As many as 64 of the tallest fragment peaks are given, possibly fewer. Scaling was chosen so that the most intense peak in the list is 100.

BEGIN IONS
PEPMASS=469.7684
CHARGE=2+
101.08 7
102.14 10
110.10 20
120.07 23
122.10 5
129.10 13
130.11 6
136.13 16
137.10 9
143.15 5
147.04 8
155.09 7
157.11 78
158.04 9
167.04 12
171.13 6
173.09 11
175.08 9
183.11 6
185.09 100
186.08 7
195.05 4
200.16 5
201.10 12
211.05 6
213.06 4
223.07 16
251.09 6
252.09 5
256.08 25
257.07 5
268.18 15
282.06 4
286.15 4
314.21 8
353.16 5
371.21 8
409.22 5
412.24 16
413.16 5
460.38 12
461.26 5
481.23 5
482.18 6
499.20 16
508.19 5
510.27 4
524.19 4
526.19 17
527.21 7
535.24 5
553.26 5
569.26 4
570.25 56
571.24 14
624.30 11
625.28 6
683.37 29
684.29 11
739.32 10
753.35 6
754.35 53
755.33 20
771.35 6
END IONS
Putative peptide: ALALAQADR[+10.0083] (prob. 0.99)
Modifications: a heavy SILAC label on R9
Chemical formula: C33[13C]6H69N9[15N]4O13
Intensity explained: 55%
Bonds covered: 5 of 8
Protein match: Protein CIP2A (CIP2A, Q8TCG1)
Location: 648-656
Observed mass: 937.522 Da
Matched peaks:
185.09  y(1) or b(2)
157.11  a(2)
570.25  y(5)
754.35  y(7)
683.37  y(6)
256.08  b(3)
755.33  y(7) 13C
412.24  a(5)
499.20  y(4)
571.24  y(5) 13C
167.04  b(2)-H2O or y(1)-H2O
684.29  y(6) 13C
371.21  y(3)
482.18  y(4)-NH3
553.26  y(5)-NH3
481.23  y(4)-H2O
353.16  y(3)-H2O
282.06  y(2)-H2O

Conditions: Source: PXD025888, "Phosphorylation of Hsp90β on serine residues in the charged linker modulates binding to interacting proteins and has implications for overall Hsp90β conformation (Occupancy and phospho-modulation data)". Species: Homo sapiens. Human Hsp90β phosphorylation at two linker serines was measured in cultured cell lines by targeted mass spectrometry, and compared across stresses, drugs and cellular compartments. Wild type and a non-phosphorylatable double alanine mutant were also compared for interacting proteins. Data acquired on Orbitrap Fusion. Fragment m/z values are accurate only to about 0.5.